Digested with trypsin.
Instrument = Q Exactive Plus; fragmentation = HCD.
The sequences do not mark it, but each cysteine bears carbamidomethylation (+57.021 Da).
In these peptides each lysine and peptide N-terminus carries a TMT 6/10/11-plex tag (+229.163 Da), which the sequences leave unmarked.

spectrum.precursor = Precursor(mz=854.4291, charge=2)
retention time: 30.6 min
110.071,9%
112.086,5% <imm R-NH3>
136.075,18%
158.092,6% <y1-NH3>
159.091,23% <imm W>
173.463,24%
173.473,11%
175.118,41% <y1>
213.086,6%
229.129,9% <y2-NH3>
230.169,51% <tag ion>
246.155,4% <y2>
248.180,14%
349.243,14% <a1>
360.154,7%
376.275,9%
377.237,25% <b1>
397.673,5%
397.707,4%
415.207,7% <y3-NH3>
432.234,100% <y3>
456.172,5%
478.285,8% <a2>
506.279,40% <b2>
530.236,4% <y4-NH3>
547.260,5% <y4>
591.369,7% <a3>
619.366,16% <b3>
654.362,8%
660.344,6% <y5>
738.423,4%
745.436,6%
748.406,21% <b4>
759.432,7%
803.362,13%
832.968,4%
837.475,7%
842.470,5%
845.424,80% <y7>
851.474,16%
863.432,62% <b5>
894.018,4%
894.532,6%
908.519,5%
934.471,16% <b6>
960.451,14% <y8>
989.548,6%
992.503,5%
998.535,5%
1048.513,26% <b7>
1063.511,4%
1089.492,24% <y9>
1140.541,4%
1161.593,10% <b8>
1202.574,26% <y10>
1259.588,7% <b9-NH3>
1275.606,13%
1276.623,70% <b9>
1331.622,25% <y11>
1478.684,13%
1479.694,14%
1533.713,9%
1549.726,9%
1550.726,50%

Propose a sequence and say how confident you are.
{"FEIEDANLDWAR": "very strong"}

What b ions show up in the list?
b1, b2, b3, b4, b5, b6, b7, b8 and b9.

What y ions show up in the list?
y1, y2, y3, y4, y5, y7, y8, y9, y10 and y11.

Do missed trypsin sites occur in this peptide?
Missed sites: 0.

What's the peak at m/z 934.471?
The peak at m/z 934.471 is the ion b6, which here means the first 6 residues (FEIEDA), charge 1+.